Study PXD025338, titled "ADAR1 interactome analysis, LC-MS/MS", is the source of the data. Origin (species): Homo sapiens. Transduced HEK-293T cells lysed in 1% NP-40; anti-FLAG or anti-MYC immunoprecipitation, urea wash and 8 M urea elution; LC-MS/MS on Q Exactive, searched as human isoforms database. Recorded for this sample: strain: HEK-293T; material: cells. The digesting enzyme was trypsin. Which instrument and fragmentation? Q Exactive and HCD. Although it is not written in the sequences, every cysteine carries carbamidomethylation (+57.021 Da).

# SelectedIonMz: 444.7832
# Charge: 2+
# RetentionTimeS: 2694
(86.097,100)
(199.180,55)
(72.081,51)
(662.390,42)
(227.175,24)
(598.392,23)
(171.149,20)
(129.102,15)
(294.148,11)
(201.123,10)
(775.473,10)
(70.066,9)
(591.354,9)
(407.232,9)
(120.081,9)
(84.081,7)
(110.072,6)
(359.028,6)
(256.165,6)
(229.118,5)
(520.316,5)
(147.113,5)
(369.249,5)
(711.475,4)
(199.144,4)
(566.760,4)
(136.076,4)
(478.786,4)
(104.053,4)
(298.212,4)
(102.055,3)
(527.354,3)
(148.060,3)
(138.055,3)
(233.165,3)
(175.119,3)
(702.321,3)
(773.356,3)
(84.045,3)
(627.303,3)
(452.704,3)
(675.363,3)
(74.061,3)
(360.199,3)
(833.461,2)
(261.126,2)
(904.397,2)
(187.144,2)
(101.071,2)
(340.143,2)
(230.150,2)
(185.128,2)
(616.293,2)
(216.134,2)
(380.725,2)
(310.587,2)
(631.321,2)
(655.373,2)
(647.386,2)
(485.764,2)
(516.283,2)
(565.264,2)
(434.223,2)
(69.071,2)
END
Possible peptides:
1. ILAAIIM[Oxidation]K (prob. 99%)
Modified residues: oxidation on M7
Chemical formula: C41H77N9O10S
Precursor error: +0.5 ppm
Matched intensity: 63%
Backbone bonds with an ion: 7 of 7
Protein: Double-stranded RNA-specific adenosine deaminase (ADAR, P55265)
Neutral mass: 887.552 Da
Peaks accounted for:
ion	m/z
y1	147.11
y2	294.15
y3	407.23
y4	520.32
y5	591.35
y6	662.39
y7	775.47
b2	227.18
b3	298.21
b4	369.25
y1-H2O	129.10
y2-CH4SO	230.15
y5-CH4SO	527.35
y6-CH4SO	598.39
y7-CH4SO	711.48
a2	199.18
internal LA	185.13
internal LAA	256.17
internal IM[Oxidation]	261.13
imm(K-NH3)	84.08
imm(L/I)	86.10
imm(M)	104.05